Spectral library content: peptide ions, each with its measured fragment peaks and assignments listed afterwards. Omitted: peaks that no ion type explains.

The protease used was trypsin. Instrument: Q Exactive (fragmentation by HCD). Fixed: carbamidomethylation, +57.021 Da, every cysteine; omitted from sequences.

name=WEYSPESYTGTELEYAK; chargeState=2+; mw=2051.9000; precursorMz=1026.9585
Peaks
136.0756; I=24 (Y immonium)
147.1128; I=6 (y1)
159.0919; I=30 (W immonium)
199.1086; I=5 (int(PE-CO))
227.1027; I=10 (int(PE))
251.1022; I=8 (int(YS))
288.1336; I=30 (a2)
314.1335; I=7 (int(SPE))
316.1284; I=85 (b2)
381.2126; I=21 (y3)
479.1919; I=30 (b3)
510.2607; I=6 (y4)
744.3503; I=30 (y13++)
910.4470; I=22 (y8)
1011.4971; I=35 (y9)
1174.5723; I=19 (y10)
1261.5948; I=24 (y11)
1262.5944; I=26 (y11 isotope)
1390.6288; I=8 (y12)
1487.6893; I=100 (y13)
1574.7065; I=18 (y14)
END
How sure: very strong

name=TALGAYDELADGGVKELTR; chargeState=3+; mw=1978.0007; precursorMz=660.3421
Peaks
136.0763; I=26 (Y immonium)
145.0979; I=57 (a2)
157.1339; I=5 (int(AL-CO))
171.1135; I=16 (int(LG))
173.0929; I=71 (b2)
175.1199; I=10 (y1)
185.1289; I=5 (int(AL))
242.1513; I=12 (int(ALG))
245.0774; I=10 (int(DE))
268.1673; I=4 (b3-H2O)
276.1674; I=5 (y2)
279.0984; I=13 (int(YD))
286.1775; I=8 (b3)
325.1876; I=5 (b4-H2O)
343.1988; I=2 (b4)
350.1358; I=2 (int(AYD))
358.1619; I=7 (int(DEL))
386.2402; I=2 (a5)
389.2533; I=12 (y3)
396.2253; I=4 (b5-H2O)
407.1576; I=5 (int(GAYD))
408.1403; I=11 (int(YDE))
414.2366; I=2 (b5)
429.1990; I=2 (int(DELA))
430.2525; I=12 (y8++)
487.7681; I=4 (y9++)
488.2689; I=4 (y9++ isotope)
518.2944; I=11 (y4)
521.2275; I=2 (int(YDEL))
523.2884; I=14 (y10++)
579.8320; I=19 (y11++)
602.9849; I=4 (y17+++)
635.3455; I=10 (y12-H2O++)
644.3531; I=27 (y12++)
646.3923; I=18 (y5)
701.8641; I=54 (y13++)
774.3953; I=2 (y14-H2O++)
783.3972; I=60 (y14++)
802.4782; I=7 (y7)
818.9179; I=29 (y15++)
838.4210; I=6 (y16-H2O++)
838.9204; I=7 (y16-NH3++)
847.4271; I=100 (y16++)
859.5027; I=64 (y8)
895.4579; I=6 (y17-NH3++)
903.9695; I=41 (y17++)
939.4857; I=2 (y18++)
974.5317; I=50 (y9)
1027.5522; I=2 (y10-H2O)
1045.5708; I=54 (y10)
1158.6598; I=20 (y11)
1287.6984; I=9 (y12)
1402.7177; I=7 (y13)
END
How sure: very strong

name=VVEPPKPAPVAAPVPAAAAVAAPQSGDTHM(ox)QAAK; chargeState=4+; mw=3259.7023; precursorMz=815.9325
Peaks
129.1022; I=6 (y1-H2O)
130.0865; I=3 (y1-NH3)
141.1023; I=6 (int(PA-CO))
147.1131; I=5 (y1)
169.0973; I=29 (int(PA))
169.1334; I=28 (int(PV-CO))
171.1494; I=31 (a2)
197.1287; I=18 (int(PV))
199.1444; I=33 (b2)
240.1346; I=34 (int(AAP))
242.1498; I=18 (int(VAA))
268.1660; I=8 (int(APV))
285.1577; I=4 (int(AAAA))
311.1721; I=38 (int(PAAA))
313.1875; I=5 (int(AAAV))
323.2073; I=8 (int(PPK))
328.1870; I=23 (b3)
339.2039; I=7 (int(APVA))
365.2172; I=8 (b7-H2O++)
382.2092; I=39 (int(PAAAA))
436.2548; I=7 (int(PAPVA))
458.2659; I=7 (b9++)
481.2777; I=37 (int(PAAAAV))
491.2983; I=5 (int(PPKPA))
507.2924; I=14 (int(PAPVAA))
507.8025; I=8 (b10++)
543.3210; I=33 (b11++)
578.8409; I=30 (b12++)
590.3690; I=5 (int(PKPAPV))
611.7955; I=13 (y12-CH4SO++)
636.9824; I=41 (y20+++)
643.7943; I=53 (y12++)
679.3091; I=18 (y13++)
714.8273; I=18 (y14++)
764.3678; I=18 (y15++)
799.8769; I=8 (y16++)
800.3846; I=15 (y16++ isotope)
818.4743; I=8 (b8)
835.4059; I=5 (y17++)
870.9163; I=21 (y18++)
906.4376; I=6 (y19++)
922.9630; I=20 (y20-CH4SO++)
954.9622; I=73 (y20++)
974.4344; I=6 (y9)
1014.5993; I=13 (b10)
1053.0236; I=24 (y22++)
1061.4702; I=8 (y10)
1085.6420; I=15 (b11)
1156.6699; I=52 (b12)
1222.5767; I=29 (y12-CH4SO)
1286.5773; I=100 (y12)
1352.7944; I=15 (b14)
1357.6143; I=29 (y13)
1428.6665; I=24 (y14)
1527.7235; I=7 (y15)
END
How sure: very strong

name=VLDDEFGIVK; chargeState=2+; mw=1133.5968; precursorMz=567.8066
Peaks
120.0809; I=5 (F immonium)
129.1024; I=8 (y1-H2O)
130.0861; I=2 (y1-NH3)
143.1179; I=2 (int(GI-CO))
147.1128; I=6 (y1)
171.1126; I=2 (int(GI))
185.1650; I=66 (a2)
201.1237; I=10 (int(LD-CO))
205.0982; I=2 (int(FG))
213.1599; I=17 (b2)
229.1185; I=4 (int(LD))
245.0766; I=1 (int(DE))
246.1814; I=11 (y2)
318.1818; I=2 (int(FGI))
328.1884; I=2 (b3)
334.1385; I=1 (int(EFG))
359.2670; I=1 (y3)
360.1048; I=4 (int(DDE))
416.2869; I=8 (y4)
449.1684; I=2 (int(DEFG))
692.3997; I=11 (y6)
807.4222; I=18 (y7)
904.4501; I=4 (y8-H2O)
922.4524; I=100 (y8)
1035.5365; I=23 (y9)
END
How sure: very strong

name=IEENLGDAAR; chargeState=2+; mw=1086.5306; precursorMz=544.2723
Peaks
158.0926; I=2 (y1-NH3)
175.1190; I=19 (y1)
215.1392; I=61 (a2)
241.0816; I=4 (int(EE-H2O))
243.1340; I=39 (b2)
244.0930; I=5 (int(EN))
246.1568; I=6 (y2)
259.0905; I=3 (int(EE))
301.6668; I=3 (y6++)
317.1941; I=37 (y3)
355.1249; I=11 (int(EEN-H2O))
373.1339; I=4 (int(EEN))
432.2194; I=6 (y4)
468.2060; I=3 (b4-H2O)
486.2228; I=4 (b4)
489.2421; I=88 (y5)
602.3256; I=29 (y6)
716.3682; I=46 (y7)
827.4033; I=15 (y8-H2O)
828.3917; I=15 (y8-NH3)
845.4119; I=100 (y8)
956.4393; I=11 (y9-H2O)
957.4303; I=12 (y9-NH3)
974.4545; I=45 (y9)
END
How sure: very strong